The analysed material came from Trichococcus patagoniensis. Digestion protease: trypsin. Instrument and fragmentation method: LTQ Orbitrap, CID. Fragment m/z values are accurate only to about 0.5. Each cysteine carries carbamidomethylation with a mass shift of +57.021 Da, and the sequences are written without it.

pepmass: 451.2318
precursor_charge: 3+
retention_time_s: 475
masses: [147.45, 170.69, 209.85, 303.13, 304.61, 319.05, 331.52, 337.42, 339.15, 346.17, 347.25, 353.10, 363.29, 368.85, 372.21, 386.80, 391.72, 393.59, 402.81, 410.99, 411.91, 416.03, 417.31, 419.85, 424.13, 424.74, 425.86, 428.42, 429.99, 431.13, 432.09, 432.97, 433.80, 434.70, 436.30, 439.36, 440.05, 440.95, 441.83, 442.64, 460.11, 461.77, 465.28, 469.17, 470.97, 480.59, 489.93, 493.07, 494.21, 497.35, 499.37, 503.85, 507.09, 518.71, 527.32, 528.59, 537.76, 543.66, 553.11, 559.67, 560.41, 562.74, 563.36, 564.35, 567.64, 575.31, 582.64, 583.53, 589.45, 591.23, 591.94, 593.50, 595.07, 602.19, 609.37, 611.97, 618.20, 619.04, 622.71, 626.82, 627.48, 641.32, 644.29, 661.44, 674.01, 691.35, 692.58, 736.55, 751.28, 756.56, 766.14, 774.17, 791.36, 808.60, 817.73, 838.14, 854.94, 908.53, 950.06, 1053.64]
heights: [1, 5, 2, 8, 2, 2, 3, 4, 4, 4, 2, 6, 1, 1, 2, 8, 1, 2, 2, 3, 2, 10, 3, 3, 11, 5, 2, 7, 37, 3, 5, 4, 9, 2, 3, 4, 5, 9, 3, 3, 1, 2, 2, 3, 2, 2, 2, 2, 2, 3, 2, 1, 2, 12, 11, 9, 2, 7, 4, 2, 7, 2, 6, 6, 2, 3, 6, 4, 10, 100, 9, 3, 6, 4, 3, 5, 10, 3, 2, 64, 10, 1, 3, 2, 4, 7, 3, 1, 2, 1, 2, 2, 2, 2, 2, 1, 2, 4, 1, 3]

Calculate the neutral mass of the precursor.
Multiplying (m/z − 1.00728) by 3 gives a neutral mass of 1350.674 Da.

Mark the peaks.
y(2) at 303.13 | y(5)^2 at 346.17 | y(3) at 416.03 | y(6)^2 at 419.85 | y(8)-NH3^2 or y(8)-H2O^2 at 518.71 | y(8)^2 at 527.32 | y(4) at 563.36 | b(10)^2 at 589.45 | y(9)^2 at 591.23 | y(10)-H2O^2 or y(10)-NH3^2 at 618.20 | y(10)^2 at 626.82 | b(6) at 661.44 | y(5) at 691.35

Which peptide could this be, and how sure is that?
VAKTNM(+15.99)QM(+15.99)LQR (99%)

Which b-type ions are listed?
b6 and b10.

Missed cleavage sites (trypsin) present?
It contains 1, located after K3.

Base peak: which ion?
The m/z 591.23 peak is y(9)^2, meaning the last 9 residues (KTNMQMLQR), charge 2+.

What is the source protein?
Aspartate carbamoyltransferase (pyrB, A0A2T5IL26), residues 174 to 184.